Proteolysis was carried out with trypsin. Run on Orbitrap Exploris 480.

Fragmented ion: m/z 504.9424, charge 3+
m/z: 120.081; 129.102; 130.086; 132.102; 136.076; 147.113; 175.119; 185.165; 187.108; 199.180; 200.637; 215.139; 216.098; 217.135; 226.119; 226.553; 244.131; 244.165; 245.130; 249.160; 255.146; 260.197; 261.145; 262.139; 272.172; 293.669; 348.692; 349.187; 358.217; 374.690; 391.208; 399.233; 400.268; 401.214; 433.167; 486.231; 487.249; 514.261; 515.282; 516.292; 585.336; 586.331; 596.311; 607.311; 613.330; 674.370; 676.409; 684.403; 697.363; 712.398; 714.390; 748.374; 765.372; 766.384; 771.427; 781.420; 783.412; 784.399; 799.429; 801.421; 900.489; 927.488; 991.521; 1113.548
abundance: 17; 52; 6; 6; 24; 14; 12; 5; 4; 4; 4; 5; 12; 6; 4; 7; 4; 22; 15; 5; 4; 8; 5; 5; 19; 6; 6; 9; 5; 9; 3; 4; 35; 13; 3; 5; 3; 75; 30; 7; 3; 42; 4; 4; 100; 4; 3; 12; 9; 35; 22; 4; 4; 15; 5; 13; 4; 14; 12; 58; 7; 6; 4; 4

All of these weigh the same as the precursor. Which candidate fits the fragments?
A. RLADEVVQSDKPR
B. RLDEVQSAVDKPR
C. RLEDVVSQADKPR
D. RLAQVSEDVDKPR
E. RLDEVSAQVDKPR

RLEDVVSQADKPR (C).

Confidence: very high
Annotation: 613.330 -> b(5), 514.261 -> b(4), 801.421 -> y(7), 586.331 -> y(5), 400.268 -> y(3), 712.398 -> b(6), 714.390 -> y(6), 272.172 -> y(2), 784.399 -> y(7)-NH3, 401.214 -> y(7)^2, 781.420 -> b(7)-H2O, 175.119 -> y(1), 216.098 -> SQ internal, 799.429 -> b(7), 684.403 -> a(6), 349.187 -> y(6)-NH3^2, 697.363 -> y(6)-NH3, 900.489 -> y(8), 348.692 -> y(6)-H2O^2, 293.669 -> y(5)^2, 927.488 -> b(8), 200.637 -> y(3)^2, 399.233 -> b(3), 244.131 -> DK internal, 255.146 -> y(2)-NH3, 783.412 -> y(7)-H2O, 187.108 -> VS internal, 1113.548 -> b(10), 585.336 -> a(5)